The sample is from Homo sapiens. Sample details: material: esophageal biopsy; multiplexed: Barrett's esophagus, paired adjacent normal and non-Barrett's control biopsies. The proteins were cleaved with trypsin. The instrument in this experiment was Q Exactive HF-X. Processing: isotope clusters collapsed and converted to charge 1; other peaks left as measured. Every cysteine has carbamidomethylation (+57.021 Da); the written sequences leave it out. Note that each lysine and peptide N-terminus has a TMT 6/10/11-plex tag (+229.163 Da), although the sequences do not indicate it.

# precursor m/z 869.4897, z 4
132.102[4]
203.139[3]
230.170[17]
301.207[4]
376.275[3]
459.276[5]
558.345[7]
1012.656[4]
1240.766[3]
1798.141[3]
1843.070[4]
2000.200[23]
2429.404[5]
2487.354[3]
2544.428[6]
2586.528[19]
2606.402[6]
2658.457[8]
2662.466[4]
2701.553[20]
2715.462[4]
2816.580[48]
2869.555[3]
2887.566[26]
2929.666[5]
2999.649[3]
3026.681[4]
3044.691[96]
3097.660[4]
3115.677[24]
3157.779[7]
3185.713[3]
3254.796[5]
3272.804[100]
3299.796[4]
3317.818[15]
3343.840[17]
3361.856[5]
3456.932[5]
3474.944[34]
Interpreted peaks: 132.102 (y1), 203.139 (y2), 301.207 (b1), 459.276 (b3), 558.345 (b4), 1012.656 (b6), 1240.766 (b8), 1798.141 (b11), 2000.200 (b13), 2586.528 (b16), 2701.553 (b17), 2816.580 (b18), 2929.666 (b19), 3044.691 (b20), 3157.779 (b21), 3272.804 (b22), 3343.840 (b23), 2999.649 (y21-17), 3026.681 (b20-18), 3254.796 (b22-18), 3474.944 (precursor), 230.170 (whole tag)
Candidate peptides:
1. AASVPKVETVKSDNKDDDIDIDAI (prob. 0.99)
Mods: only the fixed ones; Calculated monoisotopic mass: 3473.9276 Da; Explained intensity: 77%; Cleavages seen: 15 of 23; Organism: Homo sapiens; Neutral mass: 3473.930 Da; Order not fixed by the main ion series: A2-S3, P5-K6, V7-E8, T9-K11, S12-D13, N14-D16